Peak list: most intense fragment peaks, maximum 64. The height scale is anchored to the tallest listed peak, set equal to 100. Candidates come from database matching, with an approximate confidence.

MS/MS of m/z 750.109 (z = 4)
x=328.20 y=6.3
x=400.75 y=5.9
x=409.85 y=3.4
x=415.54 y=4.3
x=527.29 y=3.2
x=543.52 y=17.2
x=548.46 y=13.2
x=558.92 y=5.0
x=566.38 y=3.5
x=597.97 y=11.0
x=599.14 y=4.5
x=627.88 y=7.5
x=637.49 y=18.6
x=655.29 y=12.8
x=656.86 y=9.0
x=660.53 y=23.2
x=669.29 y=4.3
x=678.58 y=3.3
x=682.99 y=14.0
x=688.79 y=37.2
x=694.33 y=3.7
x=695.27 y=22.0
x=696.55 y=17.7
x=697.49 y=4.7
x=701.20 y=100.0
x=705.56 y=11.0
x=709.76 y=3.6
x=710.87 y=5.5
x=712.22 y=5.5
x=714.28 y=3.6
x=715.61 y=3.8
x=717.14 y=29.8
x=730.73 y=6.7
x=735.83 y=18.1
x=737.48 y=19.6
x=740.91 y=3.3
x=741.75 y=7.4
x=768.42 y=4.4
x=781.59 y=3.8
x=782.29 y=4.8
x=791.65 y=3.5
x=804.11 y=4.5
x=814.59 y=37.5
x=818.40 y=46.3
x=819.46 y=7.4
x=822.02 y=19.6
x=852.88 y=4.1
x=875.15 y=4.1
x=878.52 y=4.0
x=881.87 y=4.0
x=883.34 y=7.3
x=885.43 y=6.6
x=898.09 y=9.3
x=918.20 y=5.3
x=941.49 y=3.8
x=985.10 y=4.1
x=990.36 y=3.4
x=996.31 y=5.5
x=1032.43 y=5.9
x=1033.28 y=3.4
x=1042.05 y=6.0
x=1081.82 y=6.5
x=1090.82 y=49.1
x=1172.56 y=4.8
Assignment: (tmt)-LPNTYPNSSS(ph)PGPGGLGGSVHYATMAR, probability 0.85; or (tmt)-LPNTYPNSS(ph)SPGPGGLGGSVHYATMAR, probability 0.10
Modifications: a TMT 6/10/11-plex tag on the N-terminus and phosphorylation on S10
Calculated mass: 2996.4055 Da
Intensity explained: 42%
Bonds covered: 10 of 26
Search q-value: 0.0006
Source protein: Dedicator of cytokinesis protein 7 (DOCK7, Q96N67)
Location: 855-881
Taxon: Homo sapiens
Measured neutral mass: 2996.407 Da
Stretches of unproven order: L1-T4, P6-N7, P11-G12, G15-H21, Y22-R27
Peaks accounted for (first sequence):
y_22++	1090.82
b_5	818.40
y_17++	814.59
y_14++	688.79
y_13++	660.53
y_21+++ or y_6-NH3	695.27
y_15++	737.48
b_4-H2O	637.49
y_17+++	543.52
b_4	655.29
y_18++	898.09
y_6	712.22
y_20++	985.10
y_19++	941.49
y_6-H2O	694.33

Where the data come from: Source organism: Homo sapiens. The sample: strain: HEK293T; material: cells; extract: phosphopeptide enrichment (Fe-NTA); fraction: 1. Digestion: trypsin. Acquisition: CID on Orbitrap Fusion Lumos. Fragment tolerance: 0.5 m/z.